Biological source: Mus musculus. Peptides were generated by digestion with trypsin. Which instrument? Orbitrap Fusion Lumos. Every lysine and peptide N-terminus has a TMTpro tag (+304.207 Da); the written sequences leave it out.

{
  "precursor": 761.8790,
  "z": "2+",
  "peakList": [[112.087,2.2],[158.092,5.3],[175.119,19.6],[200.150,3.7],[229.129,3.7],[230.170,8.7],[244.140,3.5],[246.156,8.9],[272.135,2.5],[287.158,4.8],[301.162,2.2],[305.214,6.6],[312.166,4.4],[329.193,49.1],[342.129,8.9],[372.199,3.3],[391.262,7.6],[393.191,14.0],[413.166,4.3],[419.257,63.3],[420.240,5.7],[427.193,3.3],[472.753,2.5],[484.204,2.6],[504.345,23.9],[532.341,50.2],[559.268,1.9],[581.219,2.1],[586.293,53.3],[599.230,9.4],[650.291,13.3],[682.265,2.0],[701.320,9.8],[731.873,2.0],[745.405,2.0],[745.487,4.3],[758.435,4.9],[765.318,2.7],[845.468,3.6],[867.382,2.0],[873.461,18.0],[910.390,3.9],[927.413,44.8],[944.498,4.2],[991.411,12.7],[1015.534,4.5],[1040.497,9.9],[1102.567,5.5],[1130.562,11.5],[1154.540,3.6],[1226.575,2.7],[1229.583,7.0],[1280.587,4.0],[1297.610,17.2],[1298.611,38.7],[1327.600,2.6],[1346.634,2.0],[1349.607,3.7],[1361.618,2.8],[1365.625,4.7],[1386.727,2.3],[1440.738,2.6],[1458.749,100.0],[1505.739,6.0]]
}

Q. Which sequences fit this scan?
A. NIPEDAADM[Oxidation]AR
How sure: very high

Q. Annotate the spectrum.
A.
  419.257 b1
  586.293 y6-CH4SO
  532.341 b2
  329.193 y3-CH4SO
  927.413 y9-CH4SO
  504.345 a2
  175.119 y1
  873.461 b5
  393.191 y3
  650.291 y6
  991.411 y9
  1130.562 b8
  1040.497 y10-CH4SO
  701.320 y7-CH4SO
  599.230 int. PEDAAD
  246.156 y2
  342.129 int. PED
  391.262 a1
  305.214 cleaved tag
  1102.567 a8
  158.092 y1-NH3
  758.435 b4
  1015.534 b7
  413.166 int. PEDA
  944.498 b6
  229.129 y2-NH3
  845.468 a5
  765.318 y7
  484.204 int. PEDAA
  112.087 imm(R-NH3)

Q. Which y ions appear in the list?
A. y1, y2, y3, y6, y7 and y9.

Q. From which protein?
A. Bifunctional purine biosynthesis protein ATIC (Atic, Q9CWJ9), residues 80 to 90.

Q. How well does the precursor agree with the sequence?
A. Since the calculated m/z is 761.8782, the error works out to +1.1 ppm.